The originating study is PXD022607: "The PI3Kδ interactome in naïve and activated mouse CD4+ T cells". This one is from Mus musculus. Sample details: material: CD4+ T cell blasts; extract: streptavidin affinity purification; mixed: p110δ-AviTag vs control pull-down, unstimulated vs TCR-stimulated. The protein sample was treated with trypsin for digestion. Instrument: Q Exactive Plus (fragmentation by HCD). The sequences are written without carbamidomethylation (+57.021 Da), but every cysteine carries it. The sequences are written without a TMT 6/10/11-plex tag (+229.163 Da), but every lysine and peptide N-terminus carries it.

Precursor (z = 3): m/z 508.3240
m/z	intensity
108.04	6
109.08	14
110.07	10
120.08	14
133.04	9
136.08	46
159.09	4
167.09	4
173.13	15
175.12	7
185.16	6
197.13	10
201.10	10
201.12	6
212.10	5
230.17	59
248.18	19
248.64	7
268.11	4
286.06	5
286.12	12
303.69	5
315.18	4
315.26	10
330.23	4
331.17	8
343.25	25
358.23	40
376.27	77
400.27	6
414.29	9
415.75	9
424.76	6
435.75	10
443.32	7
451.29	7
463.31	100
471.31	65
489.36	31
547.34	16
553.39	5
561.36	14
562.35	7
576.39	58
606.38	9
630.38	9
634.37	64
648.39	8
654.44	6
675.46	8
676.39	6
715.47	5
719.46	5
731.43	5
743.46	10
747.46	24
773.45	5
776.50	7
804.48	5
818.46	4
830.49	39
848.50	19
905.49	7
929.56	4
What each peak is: y1 +K at 376.27, y2 +S at 463.31, y3 +L at 576.39, y4 +V at 675.46, y5 +T at 776.50, b1 +Q at 358.23, b2 +L at 471.31, b3 +Y at 634.37, b4 +L at 747.46, b5 +T at 848.50, b5-H2O at 830.49, b6-H2O at 929.56, a1 at 330.23, a2 at 443.32, a3 at 606.38, a4 at 719.46, TV-CO internal at 173.13, TV internal at 201.12, imm Y at 136.08, cleaved tag at 230.17
Sequence: QLYLTVLSK
Assignment confidence: firm, 99%
Other possibilities: none
Modified residues: only the fixed ones; Elemental formula: C66[13C]8H125N13[15N]2O18; Calculated mass: 1521.9536 Da; Precursor mass error: -2.3 ppm; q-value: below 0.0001; Neutral mass: 1521.950 Da; Residues the ladder does not order: none